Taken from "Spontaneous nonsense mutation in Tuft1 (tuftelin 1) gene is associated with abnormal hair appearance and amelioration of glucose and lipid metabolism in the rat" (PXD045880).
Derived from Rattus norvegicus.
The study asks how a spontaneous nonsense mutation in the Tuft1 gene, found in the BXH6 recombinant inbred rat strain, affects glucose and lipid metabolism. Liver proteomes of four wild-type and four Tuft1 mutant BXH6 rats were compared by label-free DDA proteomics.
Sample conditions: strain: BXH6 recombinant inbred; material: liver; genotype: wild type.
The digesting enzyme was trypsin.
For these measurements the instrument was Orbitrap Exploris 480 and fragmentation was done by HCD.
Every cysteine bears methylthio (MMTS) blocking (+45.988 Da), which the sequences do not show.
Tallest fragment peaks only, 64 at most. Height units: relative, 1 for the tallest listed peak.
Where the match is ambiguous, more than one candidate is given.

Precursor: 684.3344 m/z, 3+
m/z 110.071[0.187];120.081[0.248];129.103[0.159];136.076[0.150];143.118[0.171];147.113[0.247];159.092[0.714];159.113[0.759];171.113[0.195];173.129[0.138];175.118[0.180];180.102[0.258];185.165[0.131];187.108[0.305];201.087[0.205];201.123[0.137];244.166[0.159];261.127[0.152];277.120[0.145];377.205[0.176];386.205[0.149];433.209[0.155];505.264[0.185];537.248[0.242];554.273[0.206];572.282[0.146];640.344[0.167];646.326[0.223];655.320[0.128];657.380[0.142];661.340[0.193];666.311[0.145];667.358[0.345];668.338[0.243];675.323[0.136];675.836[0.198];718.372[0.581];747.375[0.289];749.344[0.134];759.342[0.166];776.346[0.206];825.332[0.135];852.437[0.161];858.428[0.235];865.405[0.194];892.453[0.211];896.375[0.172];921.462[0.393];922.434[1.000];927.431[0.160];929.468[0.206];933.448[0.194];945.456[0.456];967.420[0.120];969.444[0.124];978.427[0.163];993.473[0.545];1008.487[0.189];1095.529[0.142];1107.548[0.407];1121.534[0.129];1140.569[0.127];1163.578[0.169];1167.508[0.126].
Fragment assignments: {"922.43": "y9", "159.11": "a2", "159.09": "imm. W", "718.37": "y7", "993.47": "y10", "945.46": "b11", "187.11": "b2", "180.10": "y3-18^2+", "147.11": "y1", "929.47": "y10-64", "171.11": "int GL", "865.41": "y8", "661.34": "y6", "505.26": "y4", "377.21": "y3", "143.12": "int GL-28", "1163.58": "y12", "927.43": "b11-18", "129.10": "y1-18", "433.21": "y8^2+", "386.21": "int GVQT", "655.32": "b7-18"}
Match: SVWGGSVGSAGLAGM[Oxidation]GGVQTEK [99%]
Modified residues: oxidation on M15 | Calculated monoisotopic mass: 2049.9790 Da | Backbone bonds with an ion: 11 of 21 | Source protein: Keratin, type I cytoskeletal 18 (Krt18, Q5BJY9) | Taxon: Rattus norvegicus | Precursor neutral mass: 2049.981 Da